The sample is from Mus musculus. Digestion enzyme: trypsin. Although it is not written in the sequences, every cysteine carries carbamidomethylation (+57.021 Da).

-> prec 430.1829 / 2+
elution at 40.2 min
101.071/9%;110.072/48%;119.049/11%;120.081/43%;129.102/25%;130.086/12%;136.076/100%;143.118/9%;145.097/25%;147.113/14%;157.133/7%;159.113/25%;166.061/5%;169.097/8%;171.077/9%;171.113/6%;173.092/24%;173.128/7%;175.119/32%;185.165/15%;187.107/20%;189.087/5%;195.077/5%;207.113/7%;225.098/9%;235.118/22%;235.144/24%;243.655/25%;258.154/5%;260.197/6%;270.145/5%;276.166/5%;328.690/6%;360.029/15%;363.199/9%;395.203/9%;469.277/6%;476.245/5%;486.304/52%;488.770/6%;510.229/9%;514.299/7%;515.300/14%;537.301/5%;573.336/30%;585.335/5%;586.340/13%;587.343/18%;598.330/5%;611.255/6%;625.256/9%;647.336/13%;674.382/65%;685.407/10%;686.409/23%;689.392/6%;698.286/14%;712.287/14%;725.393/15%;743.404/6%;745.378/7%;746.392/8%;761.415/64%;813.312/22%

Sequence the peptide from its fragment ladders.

Precursor m/z = 430.1829, charge = 2+, neutral mass = 858.351 Da.

y series, C-terminal residue first, counted from water plus a proton (19.018):
y1 175.119: +156.101 = R
y3 395.203: +220.084 = a gap that could be G + Y
y4 510.229: +115.026 = D
y5 625.256: +115.027 = D
y6 712.287: +87.031 = S
Delta mass, final y ion to intact peptide (MH+): 147.07 = F

Result: FSDD[220.084 Da]R, incomplete where a mass is shown.

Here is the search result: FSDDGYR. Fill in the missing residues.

Gap 220.084 -> GY (220.085)
Its calculated mass is 858.351 Da, and the precursor gives 858.351.

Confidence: 0.99
Annotated peaks:
  175.119 y1
  395.203 y3
  510.229 y4
  625.256 y5
  712.287 y6
  207.113 a2
  120.081 imm(F)
  136.076 imm(Y)
Apparently also in the isolation window: VSTSPLTR/2 at m/z 430.75, with b2 187.107, y2 276.166, y4 486.304, y5 573.336, y6 674.382, y7 761.415